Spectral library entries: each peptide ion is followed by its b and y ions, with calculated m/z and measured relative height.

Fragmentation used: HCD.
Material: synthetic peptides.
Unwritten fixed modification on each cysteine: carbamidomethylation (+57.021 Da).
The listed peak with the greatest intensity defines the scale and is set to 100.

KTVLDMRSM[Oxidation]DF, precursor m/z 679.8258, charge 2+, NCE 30
166.086 9 y1
230.150 39 b2
281.113 13 y2
329.218 26 b3
442.302 20 b4
539.773 11 b9^2
557.329 33 b5
597.286 44 b10^2
802.322 87 y6
844.471 9 b7
917.349 84 y7
1030.433 100 y8
1129.502 100 y9
1230.549 96 y10

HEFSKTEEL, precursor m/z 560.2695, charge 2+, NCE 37
132.102 21 y1
261.145 4 y2
267.109 100 b2
365.680 8 b6^2
390.187 3 y3
414.177 31 b3
430.201 8 b7^2
494.722 4 b8^2
501.209 24 b4
619.330 9 y5
629.304 14 b5
706.362 6 y6
730.352 2 b6
853.430 8 y7
859.394 3 b7
982.473 2 y8
988.437 2 b8

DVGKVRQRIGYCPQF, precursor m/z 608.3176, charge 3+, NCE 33
166.086 93 y1
215.103 22 b2
272.124 1 b3
294.145 3 y2
328.198 1 b6^2
391.198 16 y3
400.219 1 b4
470.278 5 b8^2
499.287 1 b5
526.820 1 b9^2
551.228 1 y4
555.331 5 b10^2
636.862 30 b11^2
712.367 2 y11^2
716.878 100 b12^2
765.404 9 b13^2
776.414 1 y12^2
804.925 24 y13^2
829.433 48 b14^2

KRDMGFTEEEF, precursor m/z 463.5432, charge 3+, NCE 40
166.086 100 y1
285.203 2 b2
294.650 1 b5^2
368.184 3 b6^2
400.230 6 b3
418.708 6 b7^2
483.229 4 b8^2
531.271 3 b4
547.750 1 b9^2
588.292 10 b5
735.361 11 b6
836.408 7 b7
965.451 10 b8
1094.494 4 b9

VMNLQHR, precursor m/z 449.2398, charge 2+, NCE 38
175.119 99 y1
231.116 27 b2
312.178 26 y2
334.185 7 y5^2
440.236 34 y3
553.320 29 y4
667.363 100 y5
798.404 52 y6